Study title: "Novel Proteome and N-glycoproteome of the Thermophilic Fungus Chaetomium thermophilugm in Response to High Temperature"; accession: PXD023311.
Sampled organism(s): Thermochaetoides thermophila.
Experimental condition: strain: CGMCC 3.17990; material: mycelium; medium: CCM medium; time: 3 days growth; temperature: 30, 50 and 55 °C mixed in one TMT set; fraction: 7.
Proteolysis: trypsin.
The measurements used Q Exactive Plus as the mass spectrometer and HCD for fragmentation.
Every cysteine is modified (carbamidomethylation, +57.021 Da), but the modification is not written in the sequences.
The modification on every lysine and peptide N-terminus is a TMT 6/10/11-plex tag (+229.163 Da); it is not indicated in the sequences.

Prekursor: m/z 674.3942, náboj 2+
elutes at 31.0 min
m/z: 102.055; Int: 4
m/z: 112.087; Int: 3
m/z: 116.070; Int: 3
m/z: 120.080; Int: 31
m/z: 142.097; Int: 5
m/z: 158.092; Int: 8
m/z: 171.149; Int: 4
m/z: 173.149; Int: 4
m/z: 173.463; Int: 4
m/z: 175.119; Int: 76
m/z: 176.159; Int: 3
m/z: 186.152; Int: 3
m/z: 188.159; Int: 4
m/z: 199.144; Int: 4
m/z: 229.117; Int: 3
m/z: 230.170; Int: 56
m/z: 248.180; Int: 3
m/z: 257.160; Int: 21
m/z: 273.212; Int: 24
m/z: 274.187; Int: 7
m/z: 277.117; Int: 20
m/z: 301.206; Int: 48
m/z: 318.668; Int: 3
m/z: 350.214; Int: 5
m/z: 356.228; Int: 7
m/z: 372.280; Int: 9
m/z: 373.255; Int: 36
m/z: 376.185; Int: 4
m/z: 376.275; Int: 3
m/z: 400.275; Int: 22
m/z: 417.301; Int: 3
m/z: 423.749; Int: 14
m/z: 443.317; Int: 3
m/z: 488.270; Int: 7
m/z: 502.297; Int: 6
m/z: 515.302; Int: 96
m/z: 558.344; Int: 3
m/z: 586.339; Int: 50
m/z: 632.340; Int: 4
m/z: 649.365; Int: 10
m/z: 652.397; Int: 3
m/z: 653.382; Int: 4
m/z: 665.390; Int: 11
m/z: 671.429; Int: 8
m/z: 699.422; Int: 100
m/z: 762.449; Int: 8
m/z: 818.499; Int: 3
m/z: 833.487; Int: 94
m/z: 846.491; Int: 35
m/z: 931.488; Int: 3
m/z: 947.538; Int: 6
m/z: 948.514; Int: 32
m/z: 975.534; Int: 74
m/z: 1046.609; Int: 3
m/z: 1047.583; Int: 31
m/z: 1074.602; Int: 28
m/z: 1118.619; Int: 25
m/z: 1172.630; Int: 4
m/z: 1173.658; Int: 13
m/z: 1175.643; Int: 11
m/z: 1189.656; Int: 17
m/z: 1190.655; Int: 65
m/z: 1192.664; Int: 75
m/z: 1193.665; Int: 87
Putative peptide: AVDAIFEVVR
Confidence in the match: 0.99
Theoretical neutral mass: 1346.7761 Da
Source protein: Obg-like ATPase 1 (CTHT_0053310, G0SDX2)
Taxon: Chaetomium thermophilum
Precursor neutral mass: 1346.774 Da
Order not shown by the fragments: none
Identified fragments: 699.422 b5, 515.302 b3, 833.487 y7, 175.119 y1, 975.534 b7, 230.170 cleaved tag, 586.339 b4, 301.206 b1, 373.255 y3, 846.491 b6, 948.514 y8, 1047.583 y9, 120.080 imm. F, 1074.602 b8, 273.212 a1, 400.275 b2, 257.160 y2-NH3, 277.117 int. FE, 665.390 parent-H2O²⁺, 649.365 y5, 372.280 a2, 762.449 y6, 158.092 y1-NH3, 671.429 a5, 356.228 y3-NH3, 274.187 y2, 947.538 a7, 502.297 y4, 376.185 int. FEV, 199.144 int. VV, 102.055 imm. E, 171.149 int. VV-CO, 632.340 y5-NH3, 112.087 imm. R-NH3, 818.499 a6, 1046.609 a8, 931.488 y8-NH3, 229.117 int. EV, 558.344 a4